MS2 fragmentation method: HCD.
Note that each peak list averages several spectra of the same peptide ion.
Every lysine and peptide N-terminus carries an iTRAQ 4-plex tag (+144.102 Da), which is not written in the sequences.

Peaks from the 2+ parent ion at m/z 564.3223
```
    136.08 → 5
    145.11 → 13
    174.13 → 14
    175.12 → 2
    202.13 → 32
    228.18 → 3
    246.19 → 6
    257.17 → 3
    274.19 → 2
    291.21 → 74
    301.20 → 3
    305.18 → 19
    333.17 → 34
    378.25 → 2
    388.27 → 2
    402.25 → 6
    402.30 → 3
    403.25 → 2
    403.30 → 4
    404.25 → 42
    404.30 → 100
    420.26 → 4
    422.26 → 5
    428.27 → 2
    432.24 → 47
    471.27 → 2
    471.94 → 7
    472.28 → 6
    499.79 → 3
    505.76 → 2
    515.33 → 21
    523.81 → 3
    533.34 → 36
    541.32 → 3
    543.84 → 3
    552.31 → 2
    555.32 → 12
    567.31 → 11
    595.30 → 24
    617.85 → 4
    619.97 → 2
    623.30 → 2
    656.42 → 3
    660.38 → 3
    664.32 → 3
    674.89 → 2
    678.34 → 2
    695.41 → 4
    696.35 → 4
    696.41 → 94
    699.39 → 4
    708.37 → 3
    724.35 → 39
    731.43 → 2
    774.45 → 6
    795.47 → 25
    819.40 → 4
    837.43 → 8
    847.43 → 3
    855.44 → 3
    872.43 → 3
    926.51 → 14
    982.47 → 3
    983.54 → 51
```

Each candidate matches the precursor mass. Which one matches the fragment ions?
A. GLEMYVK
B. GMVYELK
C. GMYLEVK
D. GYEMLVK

It's B: GMVYELK. Matches among the b and y ions: 4 for A, 12 for B, 6 for C and 4 for D.

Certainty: very strong
Assigned peaks: [(291.21, "y1"), (404.30, "y2"), (533.34, "y3"), (696.41, "y4"), (795.47, "y5"), (926.51, "y6"), (202.13, "b1"), (333.17, "b2"), (432.24, "b3"), (595.30, "b4"), (724.35, "b5"), (837.43, "b6"), (274.19, "y1-NH3"), (515.33, "y3-H2O"), (174.13, "a1"), (305.18, "a2"), (404.25, "a3"), (567.31, "a4"), (696.35, "a5"), (555.32, "precursor-H2O²⁺"), (136.08, "imm Y"), (145.11, "cleaved tag")]